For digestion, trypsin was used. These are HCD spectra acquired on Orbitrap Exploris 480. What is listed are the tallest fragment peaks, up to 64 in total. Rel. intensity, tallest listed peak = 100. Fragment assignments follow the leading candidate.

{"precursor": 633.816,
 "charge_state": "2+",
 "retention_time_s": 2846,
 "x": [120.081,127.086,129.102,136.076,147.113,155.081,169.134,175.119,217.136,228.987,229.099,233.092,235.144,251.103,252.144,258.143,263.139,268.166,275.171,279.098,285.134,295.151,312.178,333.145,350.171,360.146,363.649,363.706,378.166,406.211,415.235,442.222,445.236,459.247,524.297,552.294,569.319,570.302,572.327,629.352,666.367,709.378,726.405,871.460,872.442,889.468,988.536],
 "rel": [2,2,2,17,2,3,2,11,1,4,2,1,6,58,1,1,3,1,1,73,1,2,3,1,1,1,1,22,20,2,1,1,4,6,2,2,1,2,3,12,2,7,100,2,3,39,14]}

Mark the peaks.
175.12 -> y1, 312.18 -> y2, 459.25 -> y3, 572.33 -> y4, 629.35 -> y5, 726.41 -> y6, 363.71 -> y6²⁺, 889.47 -> y7, 445.24 -> y7²⁺, 988.54 -> y8, 279.10 -> b2, 378.17 -> b3, 295.15 -> y2-NH3, 442.22 -> y3-NH3, 709.38 -> y6-NH3, 872.44 -> y7-NH3, 251.10 -> a2, 350.17 -> a3, 127.09 -> internal PG-CO, 155.08 -> internal PG, 235.14 -> internal YV-CO, 263.14 -> internal YV, 268.17 -> internal PGL, 285.13 -> internal FH, 415.24 -> internal PGLF, 552.29 -> internal PGLFH, 120.08 -> Imm-F, 136.08 -> Imm-Y

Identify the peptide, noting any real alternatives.
DYVYPGLFHR, 99%

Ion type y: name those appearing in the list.
y1, y2, y3, y4, y5, y6, y7 and y8.

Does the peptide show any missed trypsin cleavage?
None present.

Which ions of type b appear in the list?
b2 and b3.